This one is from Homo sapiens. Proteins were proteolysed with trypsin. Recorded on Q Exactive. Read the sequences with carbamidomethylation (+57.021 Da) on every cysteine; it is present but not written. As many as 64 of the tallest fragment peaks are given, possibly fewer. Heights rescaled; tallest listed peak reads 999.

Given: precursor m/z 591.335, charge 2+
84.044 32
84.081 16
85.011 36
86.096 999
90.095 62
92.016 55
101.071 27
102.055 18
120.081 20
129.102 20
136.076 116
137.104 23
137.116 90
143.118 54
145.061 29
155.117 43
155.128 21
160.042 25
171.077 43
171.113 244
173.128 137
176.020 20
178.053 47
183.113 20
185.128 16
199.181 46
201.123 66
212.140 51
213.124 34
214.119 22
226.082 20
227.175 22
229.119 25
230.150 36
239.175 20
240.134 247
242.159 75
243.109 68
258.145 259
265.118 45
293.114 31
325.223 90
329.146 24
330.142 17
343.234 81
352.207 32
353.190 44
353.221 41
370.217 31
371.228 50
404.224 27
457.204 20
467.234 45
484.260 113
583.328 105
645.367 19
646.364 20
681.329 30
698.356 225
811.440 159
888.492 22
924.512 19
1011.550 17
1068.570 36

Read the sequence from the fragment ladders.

The precursor m/z of 591.335 at charge 2+ translates to a neutral mass of 1180.655 Da.

We read the y series from the C-terminus, starting from water plus a proton (19.018):
y1 155.128: +136.110 = K(+8.01)
y2 242.159: +87.031 = S
y3 370.217: +128.058 = Q
y4 484.260: +114.043 = N
y5 583.328: +99.068 = V
y6 698.356: +115.028 = D
y7 811.440: +113.084 = L/I
y9 1011.550: +200.110 = perhaps L/I + S, or T + V (order unknown)
y10 1068.570: +57.020 = G
From the last y ion up to MH+: 113.09 = L/I

Start at 1.007 (a proton) and follow the b series from the N-terminus:
b2 171.113: +170.106 = perhaps A + V, or G + L/I (order unknown)
b3 258.145: +87.032 = S
b4 371.228: +113.083 = L/I

The peptide matched here is IGSLIDVNQSK[+8.0142]; its mass is calculated as 1180.654 Da. The steps do not tell L from I, so the letters chosen there are not shown by the ladders.

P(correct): 0.99
Assigned peaks:
84.044 immonium Q-NH3
86.096 immonium L/I
101.071 immonium Q
137.116 y1-H2O
143.118 a2
145.061 internal-GS
155.128 y1
171.113 b2
173.128 internal-SL-CO
183.113 internal-SL-H2O
199.181 internal-LI-CO
201.123 internal-SL
214.119 internal-VN
227.175 internal-LI
229.119 internal-ID
230.150 a3
240.134 b3-H2O
242.159 y2
243.109 internal-NQ
258.145 b3
329.146 internal-DVN
330.142 internal-NQS
343.234 a4
352.207 y3-H2O
353.190 y3-NH3
353.221 b4-H2O
370.217 y3
371.228 b4
457.204 internal-DVNQ
467.234 y4-NH3
484.260 y4
583.328 y5
681.329 y6-NH3
698.356 y6
811.440 y7
1011.550 y9
1068.570 y10